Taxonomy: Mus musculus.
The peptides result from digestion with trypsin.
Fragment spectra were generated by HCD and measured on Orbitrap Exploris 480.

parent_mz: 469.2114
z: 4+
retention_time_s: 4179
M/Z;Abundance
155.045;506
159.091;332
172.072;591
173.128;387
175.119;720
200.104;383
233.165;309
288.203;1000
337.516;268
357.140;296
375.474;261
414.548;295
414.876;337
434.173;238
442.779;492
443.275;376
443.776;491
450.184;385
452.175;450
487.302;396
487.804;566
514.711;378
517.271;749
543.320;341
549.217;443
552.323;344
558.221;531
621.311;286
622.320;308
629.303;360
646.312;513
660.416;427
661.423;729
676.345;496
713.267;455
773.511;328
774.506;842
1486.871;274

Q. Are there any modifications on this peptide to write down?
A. No, nothing to report.

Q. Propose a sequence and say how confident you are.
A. HGEHHDWESLENDLR (confidence 0.99)

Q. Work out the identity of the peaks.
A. 159.091 (W immonium); 175.119 (y1); 288.203 (y2); 357.140 (b6++); 450.184 (b7++); 514.711 (b8++); 517.271 (y4); 549.217 (b9-H2O++); 558.221 (b9++); 646.312 (y5); 713.267 (b6)

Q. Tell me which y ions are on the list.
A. y1, y2, y4 and y5.

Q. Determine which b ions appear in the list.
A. b6, b7, b8 and b9.